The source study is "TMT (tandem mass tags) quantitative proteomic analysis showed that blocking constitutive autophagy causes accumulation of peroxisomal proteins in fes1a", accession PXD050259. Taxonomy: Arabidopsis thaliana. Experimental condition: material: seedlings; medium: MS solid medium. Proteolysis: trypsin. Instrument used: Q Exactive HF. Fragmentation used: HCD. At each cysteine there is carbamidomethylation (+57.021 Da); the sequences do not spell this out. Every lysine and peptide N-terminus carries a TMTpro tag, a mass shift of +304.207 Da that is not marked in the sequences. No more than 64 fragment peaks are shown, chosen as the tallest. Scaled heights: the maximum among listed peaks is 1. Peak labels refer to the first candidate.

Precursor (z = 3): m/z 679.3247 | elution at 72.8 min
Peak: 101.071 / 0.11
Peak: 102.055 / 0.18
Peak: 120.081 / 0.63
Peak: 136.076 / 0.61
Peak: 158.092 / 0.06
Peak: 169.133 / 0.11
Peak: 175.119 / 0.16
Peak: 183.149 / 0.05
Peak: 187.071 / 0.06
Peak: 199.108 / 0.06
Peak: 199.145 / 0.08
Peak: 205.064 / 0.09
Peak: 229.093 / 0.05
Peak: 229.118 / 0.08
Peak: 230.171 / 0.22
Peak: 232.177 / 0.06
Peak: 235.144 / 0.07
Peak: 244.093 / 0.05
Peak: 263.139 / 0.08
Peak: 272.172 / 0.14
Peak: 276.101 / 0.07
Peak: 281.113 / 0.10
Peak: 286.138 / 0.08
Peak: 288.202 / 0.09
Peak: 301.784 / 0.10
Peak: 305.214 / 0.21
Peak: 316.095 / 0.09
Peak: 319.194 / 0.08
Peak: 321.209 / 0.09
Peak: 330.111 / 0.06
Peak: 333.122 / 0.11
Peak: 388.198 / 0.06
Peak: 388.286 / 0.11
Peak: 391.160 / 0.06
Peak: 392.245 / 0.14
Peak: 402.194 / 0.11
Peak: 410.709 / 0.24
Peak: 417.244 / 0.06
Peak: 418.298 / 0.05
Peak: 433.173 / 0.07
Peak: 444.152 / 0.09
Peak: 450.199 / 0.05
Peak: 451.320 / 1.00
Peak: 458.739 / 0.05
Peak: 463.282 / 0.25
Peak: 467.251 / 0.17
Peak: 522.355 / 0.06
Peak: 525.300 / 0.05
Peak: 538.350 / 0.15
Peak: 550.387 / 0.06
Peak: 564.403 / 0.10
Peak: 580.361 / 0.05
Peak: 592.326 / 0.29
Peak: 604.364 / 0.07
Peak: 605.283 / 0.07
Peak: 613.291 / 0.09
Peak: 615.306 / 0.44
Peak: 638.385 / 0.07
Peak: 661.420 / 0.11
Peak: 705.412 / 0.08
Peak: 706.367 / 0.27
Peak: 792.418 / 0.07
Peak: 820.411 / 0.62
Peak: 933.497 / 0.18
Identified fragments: 101.071 = immonium Q, 102.055 = immonium E, 120.081 = immonium F, 136.076 = immonium Y, 281.113 = y2, 286.138 = int(VEG), 305.214 = whole tag, 333.122 = int(GM[+15.9949]Q), 391.160 = y3-H2O, 392.245 = b1, 433.173 = int(VEGM[+15.9949]), 463.282 = b2, 592.326 = b3, 706.367 = b4, 792.418 = a5, 820.411 = b5, 933.497 = b6
Candidate: SAENNLYVVEGM[+15.9949]QFD
Match confidence: 0.99
Elemental formula: C82[13C]7H135N19[15N]2O31S
Matched intensity: 42%
Bonds covered: 7 of 14
Neutral mass: 2034.952 Da